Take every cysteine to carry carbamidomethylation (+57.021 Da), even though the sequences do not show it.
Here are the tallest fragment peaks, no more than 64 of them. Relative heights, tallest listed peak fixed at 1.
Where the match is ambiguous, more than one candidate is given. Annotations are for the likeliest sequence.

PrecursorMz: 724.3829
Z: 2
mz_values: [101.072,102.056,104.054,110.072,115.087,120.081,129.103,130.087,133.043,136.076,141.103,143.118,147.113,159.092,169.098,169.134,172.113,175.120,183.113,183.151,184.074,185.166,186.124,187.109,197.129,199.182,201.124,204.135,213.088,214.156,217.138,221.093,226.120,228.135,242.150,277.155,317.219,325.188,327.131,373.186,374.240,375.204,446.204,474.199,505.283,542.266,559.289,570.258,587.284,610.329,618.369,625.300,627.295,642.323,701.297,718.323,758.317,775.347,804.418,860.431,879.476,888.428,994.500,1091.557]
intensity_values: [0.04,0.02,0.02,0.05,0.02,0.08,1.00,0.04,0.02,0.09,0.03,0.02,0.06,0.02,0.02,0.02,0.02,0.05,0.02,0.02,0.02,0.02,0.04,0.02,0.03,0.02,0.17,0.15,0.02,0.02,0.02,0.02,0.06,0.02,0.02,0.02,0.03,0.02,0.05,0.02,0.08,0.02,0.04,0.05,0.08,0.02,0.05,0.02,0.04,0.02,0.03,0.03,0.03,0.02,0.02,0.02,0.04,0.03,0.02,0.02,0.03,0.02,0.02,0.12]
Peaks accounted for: 104.054 [imm(M)]; 120.081 [imm(F)]; 129.103 [y1-18]; 130.087 [y1-17]; 147.113 [y1]; 186.124 [y2-18]; 187.109 [y2-17]; 201.124 [a2]; 204.135 [y2]; 228.135 [internal-GIG]; 317.219 [y3]; 327.131 [internal-PDN]; 374.240 [y4]; 375.204 [internal-NFL]; 474.199 [internal-PDNF]; 505.283 [y5]; 587.284 [internal-PDNFL]; 610.329 [y11(2+)]; 618.369 [y6]; 642.323 [b12-18(2+)]; 718.323 [internal-PDNFLM]; 879.476 [y8]; 994.500 [y9]; 1091.557 [y10]
Assignment: DIKPDNFLMGIGK (99%)
Modified residues: none
Formula: C65H106N16O19S
Theoretical neutral mass: 1446.7541 Da
Share of listed intensity explained: 67%
Cleavages seen: 10 of 12
Source protein: non-specific serine/threonine protein kinase (ck-1a, V5IQ40)
Location: 131-143
Protein's organism: Neurospora crassa

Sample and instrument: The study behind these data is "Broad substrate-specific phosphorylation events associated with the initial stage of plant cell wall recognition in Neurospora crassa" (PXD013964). The origin of the sample is Neurospora crassa. Experimental condition: strain: FGSC 2489; genotype: wild type; medium: Vogel's salts, pre-grown on 2% sucrose; treatment: cellobiose; dose: 0.5%; time: 2 minute. Peptides were generated by digestion with trypsin. Instrument of acquisition: Q Exactive.